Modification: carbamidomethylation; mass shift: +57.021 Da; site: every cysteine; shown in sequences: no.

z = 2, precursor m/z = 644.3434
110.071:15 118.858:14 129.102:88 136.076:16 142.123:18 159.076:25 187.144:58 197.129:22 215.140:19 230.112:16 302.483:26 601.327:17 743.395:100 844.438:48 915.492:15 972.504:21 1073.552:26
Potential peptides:
- LTTGATPELQEK, probable
Mods: none
Formula: C55H94N14O21
Cleavages seen: 4 of 11
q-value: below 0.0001
Precursor neutral mass: 1286.672 Da
Residues the ladder does not order: L1-T2, G4-A5, P7-K12
Fragment ions: 129.10 y1-H2O | 159.08 internal TG | 187.14 a2 | 197.13 b2-H2O | 215.14 b2 | 743.40 y6 | 844.44 y7 | 972.50 y9 | 1073.55 y10

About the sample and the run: In terms of species, the sample is from Microbacterium sp. Experimental condition: strain: HG3. The digest was prepared with trypsin. MS instrument: Q Exactive HF.